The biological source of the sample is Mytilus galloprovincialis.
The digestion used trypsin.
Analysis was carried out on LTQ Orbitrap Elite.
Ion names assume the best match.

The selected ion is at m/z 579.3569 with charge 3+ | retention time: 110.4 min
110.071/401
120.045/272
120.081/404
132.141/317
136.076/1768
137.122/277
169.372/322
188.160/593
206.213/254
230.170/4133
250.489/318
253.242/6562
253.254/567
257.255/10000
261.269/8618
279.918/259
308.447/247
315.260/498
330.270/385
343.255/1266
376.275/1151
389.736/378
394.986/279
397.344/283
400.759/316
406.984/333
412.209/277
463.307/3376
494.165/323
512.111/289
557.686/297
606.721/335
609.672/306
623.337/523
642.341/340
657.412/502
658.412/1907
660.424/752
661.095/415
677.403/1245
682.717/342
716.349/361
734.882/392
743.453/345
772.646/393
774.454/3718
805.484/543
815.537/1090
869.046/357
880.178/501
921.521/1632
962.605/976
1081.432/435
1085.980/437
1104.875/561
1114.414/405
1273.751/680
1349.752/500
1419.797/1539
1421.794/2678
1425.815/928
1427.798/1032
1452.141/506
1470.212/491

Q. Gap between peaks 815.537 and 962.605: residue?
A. Gap of 147.068 observed, consistent with residue mass 147.068 for phenylalanine (F).

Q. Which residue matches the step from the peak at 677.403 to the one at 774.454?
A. Gap: 97.051 | Match: proline (P) | Residue mass: 97.053

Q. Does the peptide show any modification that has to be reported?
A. Yes. To report: a TMT 6/10/11-plex tag on the N-terminus, a TMT 6/10/11-plex tag on K2 and a TMT 6/10/11-plex tag on K9.

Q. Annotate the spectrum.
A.
imm. F: 120.081
cleaved tag: 230.170
a1: 315.260
b1: 343.255
y1: 376.275
y2: 463.307
y4: 677.403
y5: 774.454
b3: 815.537
y6: 921.521
b4: 962.605
b7: 1273.751

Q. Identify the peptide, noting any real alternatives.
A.
1) [+229.1629]-LK[+229.1629]DFPVDSK[+229.1629] 99%

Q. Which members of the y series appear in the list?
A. y1, y2, y4, y5 and y6.